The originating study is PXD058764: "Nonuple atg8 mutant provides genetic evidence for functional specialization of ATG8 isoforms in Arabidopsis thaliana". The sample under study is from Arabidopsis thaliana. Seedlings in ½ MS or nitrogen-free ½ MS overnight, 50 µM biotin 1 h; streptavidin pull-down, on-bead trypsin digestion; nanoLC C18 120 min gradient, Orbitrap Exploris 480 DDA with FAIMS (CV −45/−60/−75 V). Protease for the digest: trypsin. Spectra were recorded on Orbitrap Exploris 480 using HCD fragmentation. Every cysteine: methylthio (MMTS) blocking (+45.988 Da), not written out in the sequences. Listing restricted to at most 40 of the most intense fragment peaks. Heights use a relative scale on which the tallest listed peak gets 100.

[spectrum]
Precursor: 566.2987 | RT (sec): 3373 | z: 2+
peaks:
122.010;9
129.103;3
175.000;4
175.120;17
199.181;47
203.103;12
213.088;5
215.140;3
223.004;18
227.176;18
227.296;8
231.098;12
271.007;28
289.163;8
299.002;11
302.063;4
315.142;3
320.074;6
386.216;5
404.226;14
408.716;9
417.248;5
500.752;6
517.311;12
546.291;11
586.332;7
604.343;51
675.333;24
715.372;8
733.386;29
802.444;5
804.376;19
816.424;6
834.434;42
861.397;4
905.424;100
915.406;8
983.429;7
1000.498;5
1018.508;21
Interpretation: ILTEEELER (confidence 0.99)
Modified residues: none
Calculated mass: 1130.5819 Da
Mass error: +0.8 ppm
Intensity explained: 50%
Cleavages seen: 7 of 8
Annotation: y(1)+ (175.12), a(2)+ (199.18), int TE-CO (203.10), int TE-H2O (213.09), int LT (215.14), b(2)+ (227.18), int TE (231.10), y(3)+ (417.25), y(8)-H2O++ (500.75), y(4)+ (546.29), y(5)+ (675.33), y(6)+ (804.38), y(7)+ (905.42), y(8)-H2O+ (1000.50), y(8)+ (1018.51)